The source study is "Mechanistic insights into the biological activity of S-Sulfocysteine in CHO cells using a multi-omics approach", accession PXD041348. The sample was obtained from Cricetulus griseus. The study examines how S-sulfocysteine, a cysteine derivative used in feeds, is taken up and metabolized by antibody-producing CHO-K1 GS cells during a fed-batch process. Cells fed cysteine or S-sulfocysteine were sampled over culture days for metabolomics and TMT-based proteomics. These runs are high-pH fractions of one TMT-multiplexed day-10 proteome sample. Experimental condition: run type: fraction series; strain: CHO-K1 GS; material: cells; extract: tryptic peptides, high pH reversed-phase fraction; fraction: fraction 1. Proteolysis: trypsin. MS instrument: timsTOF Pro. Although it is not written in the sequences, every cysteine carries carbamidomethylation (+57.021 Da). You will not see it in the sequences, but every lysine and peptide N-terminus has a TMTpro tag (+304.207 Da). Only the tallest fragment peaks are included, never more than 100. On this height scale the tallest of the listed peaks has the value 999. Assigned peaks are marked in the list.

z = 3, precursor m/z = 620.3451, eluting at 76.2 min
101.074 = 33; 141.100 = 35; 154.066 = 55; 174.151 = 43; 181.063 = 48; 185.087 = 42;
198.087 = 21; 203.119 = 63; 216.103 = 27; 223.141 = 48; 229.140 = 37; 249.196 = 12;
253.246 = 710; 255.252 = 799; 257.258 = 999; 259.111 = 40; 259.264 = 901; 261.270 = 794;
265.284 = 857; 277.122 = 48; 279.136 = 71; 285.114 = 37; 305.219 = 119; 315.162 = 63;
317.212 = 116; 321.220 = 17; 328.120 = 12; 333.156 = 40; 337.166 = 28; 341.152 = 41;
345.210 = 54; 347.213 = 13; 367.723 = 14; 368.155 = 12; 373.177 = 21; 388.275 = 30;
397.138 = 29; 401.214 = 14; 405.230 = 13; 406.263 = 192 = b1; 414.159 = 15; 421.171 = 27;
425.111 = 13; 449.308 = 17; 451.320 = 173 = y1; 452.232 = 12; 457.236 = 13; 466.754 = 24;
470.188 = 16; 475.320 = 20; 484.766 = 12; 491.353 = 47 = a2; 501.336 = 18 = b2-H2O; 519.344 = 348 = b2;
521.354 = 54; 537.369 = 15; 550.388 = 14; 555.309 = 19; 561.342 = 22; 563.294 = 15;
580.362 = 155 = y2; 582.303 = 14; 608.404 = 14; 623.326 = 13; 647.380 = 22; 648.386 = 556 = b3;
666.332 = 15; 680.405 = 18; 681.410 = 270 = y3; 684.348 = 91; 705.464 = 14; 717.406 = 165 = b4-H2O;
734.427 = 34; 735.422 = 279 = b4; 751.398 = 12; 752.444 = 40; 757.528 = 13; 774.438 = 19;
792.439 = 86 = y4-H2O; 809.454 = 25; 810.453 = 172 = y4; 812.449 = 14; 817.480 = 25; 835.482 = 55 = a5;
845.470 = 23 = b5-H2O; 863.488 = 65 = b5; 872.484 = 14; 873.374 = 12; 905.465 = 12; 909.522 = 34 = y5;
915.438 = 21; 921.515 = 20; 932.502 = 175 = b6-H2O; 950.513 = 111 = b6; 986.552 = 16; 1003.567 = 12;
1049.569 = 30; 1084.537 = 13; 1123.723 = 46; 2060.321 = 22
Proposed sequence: TLESQSVETEK (0.99)
Formula: C67[13C]14H137N15[15N]4O29; Monoisotopic mass: 1858.0181 Da; Protein: Notchless protein homolog 1 (Nle1, A0A9J7GD12); Measured neutral mass: 1858.013 Da; Residues the ladder does not order: none